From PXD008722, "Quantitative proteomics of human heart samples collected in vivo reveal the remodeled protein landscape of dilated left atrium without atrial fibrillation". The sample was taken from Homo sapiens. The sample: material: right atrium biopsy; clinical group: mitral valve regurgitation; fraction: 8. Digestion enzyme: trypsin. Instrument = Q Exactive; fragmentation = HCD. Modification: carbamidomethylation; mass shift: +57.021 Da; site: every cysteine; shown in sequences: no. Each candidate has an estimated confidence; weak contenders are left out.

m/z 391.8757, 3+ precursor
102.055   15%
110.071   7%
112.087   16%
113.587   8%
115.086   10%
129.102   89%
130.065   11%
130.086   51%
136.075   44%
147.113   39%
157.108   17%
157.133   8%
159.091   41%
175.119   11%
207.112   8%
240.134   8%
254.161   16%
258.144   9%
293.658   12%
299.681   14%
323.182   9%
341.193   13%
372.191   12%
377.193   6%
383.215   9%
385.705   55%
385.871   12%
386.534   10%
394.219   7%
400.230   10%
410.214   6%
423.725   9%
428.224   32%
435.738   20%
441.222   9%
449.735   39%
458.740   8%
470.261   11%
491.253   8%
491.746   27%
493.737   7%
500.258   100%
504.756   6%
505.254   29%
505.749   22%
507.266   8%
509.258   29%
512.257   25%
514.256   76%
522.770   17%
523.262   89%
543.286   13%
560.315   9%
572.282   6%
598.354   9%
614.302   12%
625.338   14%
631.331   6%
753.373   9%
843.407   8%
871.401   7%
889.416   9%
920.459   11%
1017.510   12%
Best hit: RPSSWRQEK - very high
PTMs: none; Formula: C50H80N18O15; Error: +0.2 ppm; Protein: Peptidyl-prolyl cis-trans isomerase NIMA-interacting 1 (PIN1, Q13526); Protein positions: 69-77; Taxon: Homo sapiens; Stretches of unproven order: none
Peaks accounted for:
102.055   15% "immonium E"
110.071   7% "?"
112.087   16% "immonium R-NH3"
113.587   8% "?"
115.086   10% "?"
129.102   89% "y1-H2O"
130.065   11% "?"
130.086   51% "y1-NH3"
136.075   44% "?"
147.113   39% "y1"
157.108   17% "?"
157.133   8% "?"
159.091   41% "immonium W"
175.119   11% "?"
207.112   8% "?"
240.134   8% "?"
254.161   16% "b2"
258.144   9% "y2-H2O"
293.658   12% "?"
299.681   14% "?"
323.182   9% "b3-H2O"
341.193   13% "b3"
372.191   12% "?"
377.193   6% "b6-NH3^2"
383.215   9% "?"
385.705   55% "b6^2"
385.871   12% "precursor-H2O^3"
386.534   10% "?"
394.219   7% "?"
400.230   10% "a4"
410.214   6% "b4-H2O"
423.725   9% "?"
428.224   32% "b4"
435.738   20% "?"
441.222   9% "b7-NH3^2"
449.735   39% "b7^2"
458.740   8% "?"
470.261   11% "?"
491.253   8% "?"
491.746   27% "?"
493.737   7% "?"
500.258   100% "y8-H2O^2"
504.756   6% "?"
505.254   29% "b8-H2O^2"
505.749   22% "?"
507.266   8% "?"
509.258   29% "y8^2"
512.257   25% "?"
514.256   76% "b8^2"
522.770   17% "?"
523.262   89% "?"
543.286   13% "y4-NH3"
560.315   9% "y4"
572.282   6% "?"
598.354   9% "?"
614.302   12% "b5"
625.338   14% "?"
631.331   6% "?"
753.373   9% "b6-NH3"
843.407   8% "?"
871.401   7% "?"
889.416   9% "?"
920.459   11% "y7"
1017.510   12% "y8"